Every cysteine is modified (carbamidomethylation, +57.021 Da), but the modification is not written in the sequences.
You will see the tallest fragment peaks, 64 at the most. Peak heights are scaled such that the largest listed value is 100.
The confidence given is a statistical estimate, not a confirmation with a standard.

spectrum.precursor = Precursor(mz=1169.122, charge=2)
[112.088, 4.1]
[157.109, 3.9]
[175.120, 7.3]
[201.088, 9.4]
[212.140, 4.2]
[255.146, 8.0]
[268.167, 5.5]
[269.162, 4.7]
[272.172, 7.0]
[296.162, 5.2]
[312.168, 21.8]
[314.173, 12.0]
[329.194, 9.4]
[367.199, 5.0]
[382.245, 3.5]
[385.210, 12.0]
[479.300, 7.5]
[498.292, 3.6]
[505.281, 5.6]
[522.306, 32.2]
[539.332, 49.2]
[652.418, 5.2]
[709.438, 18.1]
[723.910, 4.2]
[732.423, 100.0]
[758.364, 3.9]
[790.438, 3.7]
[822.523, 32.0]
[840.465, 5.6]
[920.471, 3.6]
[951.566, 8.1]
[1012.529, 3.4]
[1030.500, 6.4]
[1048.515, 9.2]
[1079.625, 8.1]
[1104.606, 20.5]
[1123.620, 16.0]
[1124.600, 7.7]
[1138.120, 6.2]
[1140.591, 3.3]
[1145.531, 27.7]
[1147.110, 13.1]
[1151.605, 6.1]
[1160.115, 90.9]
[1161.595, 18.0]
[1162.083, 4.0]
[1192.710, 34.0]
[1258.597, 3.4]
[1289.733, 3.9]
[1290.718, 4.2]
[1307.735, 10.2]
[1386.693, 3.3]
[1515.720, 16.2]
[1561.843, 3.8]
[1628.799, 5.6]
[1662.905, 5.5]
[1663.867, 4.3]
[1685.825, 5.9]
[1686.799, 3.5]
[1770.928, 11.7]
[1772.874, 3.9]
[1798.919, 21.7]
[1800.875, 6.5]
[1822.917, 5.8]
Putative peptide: EALALCTDRDLQEIGIPLGPR (99%)
Molecular formula: C100H169N29O33S
Share of listed intensity explained: 81%
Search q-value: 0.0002
Organism: Homo sapiens
Peak labels: immonium R-NH3 112.088; y(1)-H2O 157.109; y(1) 175.120; b(2) 201.088; y(2)-NH3 255.146; int GIP 268.167; y(2) 272.172; b(3)-H2O 296.162; y(3)-NH3 312.168; b(3) 314.173; y(3) 329.194; b(4)-H2O 367.199; b(4) 385.210; b(5) 498.292; y(5)-NH3 522.306; y(5) 539.332; y(6) 652.418; y(7) 709.438; y(13)-NH3++ 723.910; y(13)++ 732.423; b(13)++ 758.364; y(8) 822.523; y(15)++ 840.465; y(16)++ 920.471; y(9) 951.566; y(18)++ 1012.529; b(9) 1030.500; y(10) 1079.625; y(20)++ 1104.606; b(10) 1145.531; parent-H2O++ 1160.115; y(11) 1192.710; y(12)-H2O 1289.733; y(12)-NH3 1290.718; y(12) 1307.735; b(13) 1515.720; y(14)-NH3 1561.843; b(14) 1628.799; b(15) 1685.825; b(16) 1798.919; y(16)-NH3 1822.917

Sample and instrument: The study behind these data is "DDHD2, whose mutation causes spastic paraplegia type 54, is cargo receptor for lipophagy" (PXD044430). Derived from Homo sapiens. 293T cells transfected with FLAG-DDHD2, treated 24 h with oleic acid, lysed in NP-40; anti-FLAG immunoprecipitation, FLAG peptide elution; LC-MS/MS on Orbitrap Fusion Lumos. Proteolysis: trypsin. Data were collected with HCD fragmentation on Orbitrap Fusion Lumos.